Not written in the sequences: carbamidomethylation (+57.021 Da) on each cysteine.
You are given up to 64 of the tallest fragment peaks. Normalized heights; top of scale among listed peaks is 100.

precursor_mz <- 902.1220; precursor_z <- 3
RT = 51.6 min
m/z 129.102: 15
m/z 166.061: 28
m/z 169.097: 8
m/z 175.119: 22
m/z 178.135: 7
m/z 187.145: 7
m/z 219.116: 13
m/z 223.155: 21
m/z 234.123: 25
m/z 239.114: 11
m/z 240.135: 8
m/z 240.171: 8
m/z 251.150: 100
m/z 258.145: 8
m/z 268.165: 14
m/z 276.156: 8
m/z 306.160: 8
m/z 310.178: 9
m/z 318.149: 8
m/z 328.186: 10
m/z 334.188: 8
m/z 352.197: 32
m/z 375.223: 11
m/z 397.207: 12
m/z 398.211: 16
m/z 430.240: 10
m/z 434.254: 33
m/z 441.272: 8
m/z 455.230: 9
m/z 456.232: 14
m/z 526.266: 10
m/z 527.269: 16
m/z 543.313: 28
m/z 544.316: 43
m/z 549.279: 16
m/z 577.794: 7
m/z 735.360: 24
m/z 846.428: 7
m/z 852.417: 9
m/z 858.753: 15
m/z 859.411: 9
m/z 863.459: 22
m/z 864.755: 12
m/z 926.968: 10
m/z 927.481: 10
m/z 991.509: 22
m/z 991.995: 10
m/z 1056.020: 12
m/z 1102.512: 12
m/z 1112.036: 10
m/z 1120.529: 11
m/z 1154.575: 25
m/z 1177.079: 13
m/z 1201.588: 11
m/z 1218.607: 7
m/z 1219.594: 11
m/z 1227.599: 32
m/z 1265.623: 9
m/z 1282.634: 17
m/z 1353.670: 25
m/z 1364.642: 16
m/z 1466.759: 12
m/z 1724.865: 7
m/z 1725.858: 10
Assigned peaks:
251.150: b2
434.254: y3
1227.599: y19++
352.197: b3
1154.575: y8
1353.670: y10
735.360: y5
991.509: y7
175.119: y1
863.459: y6
223.155: a2
1282.634: y9
549.279: y4
1177.079: y18++
1056.020: y16++
1466.759: y11
1120.529: y17++
239.114: internal HT
926.968: y14++
1112.036: y17-NH3++
1725.858: y13 isotope
852.417: b7
1265.623: b20++
240.135: internal EK-H2O
258.145: internal EK
306.160: y2
334.188: b3-H2O
1218.607: y19-H2O++
577.794: y8++
846.428: y6-NH3
1724.865: y13
Potential peptides:
1. LHTLEEEKEELAQYQKWDKMR (confidence 99%)
Formula: C119H186N32O38S | Backbone bonds with an ion: 17 of 20 | Species: Homo sapiens | Observed mass: 2703.344 Da | Stretches of unproven order: L1-H2

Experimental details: Source species: Homo sapiens. Recorded for this sample: clinical group: histologically normal; time: fetal; material: ovary; extract: basic reversed-phase peptide fractionation; method: basic reversed-phase fractionation, LTQ Orbitrap Elite; fraction: 05. The proteins were cleaved with trypsin. For these spectra the fragmentation method was HCD.